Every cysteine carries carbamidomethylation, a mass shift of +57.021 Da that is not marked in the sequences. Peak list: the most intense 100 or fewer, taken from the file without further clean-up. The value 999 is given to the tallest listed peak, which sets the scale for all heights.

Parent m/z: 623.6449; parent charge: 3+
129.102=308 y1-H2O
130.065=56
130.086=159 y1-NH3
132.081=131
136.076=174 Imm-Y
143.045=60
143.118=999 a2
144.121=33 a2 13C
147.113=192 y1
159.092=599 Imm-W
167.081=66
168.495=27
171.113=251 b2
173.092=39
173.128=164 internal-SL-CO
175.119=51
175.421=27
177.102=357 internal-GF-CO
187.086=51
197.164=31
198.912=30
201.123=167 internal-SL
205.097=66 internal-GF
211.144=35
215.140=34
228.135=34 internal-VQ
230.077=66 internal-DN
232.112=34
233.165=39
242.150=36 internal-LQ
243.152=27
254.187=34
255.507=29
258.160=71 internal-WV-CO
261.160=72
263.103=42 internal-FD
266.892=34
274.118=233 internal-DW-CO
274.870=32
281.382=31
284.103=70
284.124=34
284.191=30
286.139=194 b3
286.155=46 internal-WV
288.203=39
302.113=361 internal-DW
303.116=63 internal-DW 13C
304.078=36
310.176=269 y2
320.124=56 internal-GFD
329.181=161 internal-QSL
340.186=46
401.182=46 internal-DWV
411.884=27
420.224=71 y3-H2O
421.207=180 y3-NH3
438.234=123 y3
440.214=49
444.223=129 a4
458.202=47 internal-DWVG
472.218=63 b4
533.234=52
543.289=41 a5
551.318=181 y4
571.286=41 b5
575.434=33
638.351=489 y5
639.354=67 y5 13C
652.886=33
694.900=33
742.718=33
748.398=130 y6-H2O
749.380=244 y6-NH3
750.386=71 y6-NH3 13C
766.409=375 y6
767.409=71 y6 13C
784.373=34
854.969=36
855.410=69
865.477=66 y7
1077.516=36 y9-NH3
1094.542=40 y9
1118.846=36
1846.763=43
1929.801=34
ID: GIDWVGFDNVQSLQYK (confidence 99%)
Elemental formula: C86H125N21O26
Calculated mass: 1867.9105 Da
Error: +1.3 ppm
Explained intensity: 81%
Cleavages seen: 12 of 15
Neutral mass: 1867.913 Da

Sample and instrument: The protease used was trypsin. Instrument = Q Exactive.